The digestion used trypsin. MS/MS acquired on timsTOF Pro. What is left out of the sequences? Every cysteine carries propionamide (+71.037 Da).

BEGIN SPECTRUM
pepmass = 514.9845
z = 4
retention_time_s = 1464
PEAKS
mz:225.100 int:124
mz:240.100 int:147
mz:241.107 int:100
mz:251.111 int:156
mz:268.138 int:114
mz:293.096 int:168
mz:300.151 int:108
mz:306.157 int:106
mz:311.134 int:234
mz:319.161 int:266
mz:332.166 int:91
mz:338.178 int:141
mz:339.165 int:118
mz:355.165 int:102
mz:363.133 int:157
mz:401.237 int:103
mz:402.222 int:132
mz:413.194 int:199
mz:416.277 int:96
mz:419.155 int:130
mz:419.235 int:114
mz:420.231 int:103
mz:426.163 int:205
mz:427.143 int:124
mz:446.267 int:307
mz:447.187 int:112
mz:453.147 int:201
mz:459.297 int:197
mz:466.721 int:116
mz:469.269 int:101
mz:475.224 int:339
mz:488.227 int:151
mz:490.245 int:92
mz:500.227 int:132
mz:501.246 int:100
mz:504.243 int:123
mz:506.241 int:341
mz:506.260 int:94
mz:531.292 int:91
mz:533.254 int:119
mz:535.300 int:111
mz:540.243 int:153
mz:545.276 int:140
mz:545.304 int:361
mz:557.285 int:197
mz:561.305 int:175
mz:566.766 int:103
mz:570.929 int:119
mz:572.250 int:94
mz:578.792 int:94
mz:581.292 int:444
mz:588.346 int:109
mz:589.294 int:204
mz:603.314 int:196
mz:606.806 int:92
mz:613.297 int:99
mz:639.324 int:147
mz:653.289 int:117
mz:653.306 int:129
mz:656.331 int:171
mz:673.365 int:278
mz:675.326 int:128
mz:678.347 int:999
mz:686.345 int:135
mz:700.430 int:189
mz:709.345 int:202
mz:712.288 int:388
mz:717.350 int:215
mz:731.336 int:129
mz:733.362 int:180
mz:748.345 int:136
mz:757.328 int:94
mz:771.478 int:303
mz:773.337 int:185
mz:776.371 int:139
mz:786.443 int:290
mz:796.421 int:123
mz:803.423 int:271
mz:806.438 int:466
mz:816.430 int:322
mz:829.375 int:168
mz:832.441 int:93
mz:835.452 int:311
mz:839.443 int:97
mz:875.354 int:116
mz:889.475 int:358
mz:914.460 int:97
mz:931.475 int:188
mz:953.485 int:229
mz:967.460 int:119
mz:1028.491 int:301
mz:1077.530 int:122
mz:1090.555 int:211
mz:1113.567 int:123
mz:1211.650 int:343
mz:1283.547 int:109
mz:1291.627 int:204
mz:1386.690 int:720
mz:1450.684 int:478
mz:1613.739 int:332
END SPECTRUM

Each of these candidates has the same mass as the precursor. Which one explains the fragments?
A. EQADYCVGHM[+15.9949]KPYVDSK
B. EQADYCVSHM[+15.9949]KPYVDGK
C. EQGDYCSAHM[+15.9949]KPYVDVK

Best fit: B
b and y ions matched in the spectrum: 4 for A, 9 for B and 0 for C.

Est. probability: 0.99
Explained peaks: 678.347 -> y6 | 1386.690 -> y12-CH4SO | 1450.684 -> y12 | 806.438 -> y7 | 581.292 -> y5 | 889.475 -> y8-CH4SO | 1613.739 -> y13 | 319.161 -> y3 | 311.134 -> b3-H2O | 953.485 -> y8 | 1090.555 -> y9 | 426.163 -> b4-H2O | 589.294 -> y10++ | 453.147 -> internal DYC | 413.194 -> internal HM[+15.9949]K | 557.285 -> y10-CH4SO++ | 240.100 -> b2-H2O | 500.227 -> internal SHM[+15.9949]K | 427.143 -> b4-NH3 | 1113.567 -> y10-CH4SO